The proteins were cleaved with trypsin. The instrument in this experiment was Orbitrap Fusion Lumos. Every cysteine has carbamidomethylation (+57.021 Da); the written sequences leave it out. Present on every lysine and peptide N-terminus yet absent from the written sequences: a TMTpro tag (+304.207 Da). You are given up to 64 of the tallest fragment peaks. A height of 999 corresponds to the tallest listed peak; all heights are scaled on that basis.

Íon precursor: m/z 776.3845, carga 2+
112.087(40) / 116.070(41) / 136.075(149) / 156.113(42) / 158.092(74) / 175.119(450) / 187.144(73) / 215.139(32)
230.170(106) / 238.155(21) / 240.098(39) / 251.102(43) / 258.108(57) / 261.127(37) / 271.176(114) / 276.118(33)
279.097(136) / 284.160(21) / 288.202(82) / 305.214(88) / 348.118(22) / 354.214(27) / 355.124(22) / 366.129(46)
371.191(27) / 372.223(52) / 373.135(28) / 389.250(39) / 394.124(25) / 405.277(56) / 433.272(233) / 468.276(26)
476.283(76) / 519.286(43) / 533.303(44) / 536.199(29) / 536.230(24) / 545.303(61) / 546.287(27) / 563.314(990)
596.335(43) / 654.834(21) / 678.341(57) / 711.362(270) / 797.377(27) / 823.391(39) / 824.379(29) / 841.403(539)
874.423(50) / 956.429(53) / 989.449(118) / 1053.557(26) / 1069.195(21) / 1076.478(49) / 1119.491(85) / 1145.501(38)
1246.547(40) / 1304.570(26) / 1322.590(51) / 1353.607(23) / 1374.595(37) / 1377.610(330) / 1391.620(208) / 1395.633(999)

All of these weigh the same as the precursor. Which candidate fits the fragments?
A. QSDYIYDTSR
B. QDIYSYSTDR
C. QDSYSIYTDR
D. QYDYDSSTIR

Answer: D

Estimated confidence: 0.99
Peak identities: 112.087 (immonium R-NH3) | 136.075 (immonium Y) | 158.092 (y_1-NH3) | 175.119 (y_1) | 187.144 (int. TI-CO) | 215.139 (int. TI) | 251.102 (int. YD-CO) | 258.108 (int. SST-H2O) | 271.176 (y_2-NH3) | 276.118 (int. SST) | 279.097 (int. YD) | 288.202 (y_2) | 305.214 (tag ion) | 348.118 (int. YDS-H2O) | 366.129 (int. YDS) | 372.223 (y_3-NH3) | 389.250 (y_3) | 394.124 (int. DYD) | 405.277 (a_1) | 433.272 (b_1) | 476.283 (y_4) | 545.303 (y_5-H2O) | 546.287 (y_5-NH3) | 563.314 (y_5) | 596.335 (b_2) | 678.341 (y_6) | 711.362 (b_3) | 823.391 (y_7-H2O) | 824.379 (y_7-NH3) | 841.403 (y_7) | 874.423 (b_4) | 956.429 (y_8) | 989.449 (b_5) | 1076.478 (b_6) | 1119.491 (y_9) | 1145.501 (b_7-H2O) | 1246.547 (b_8-H2O)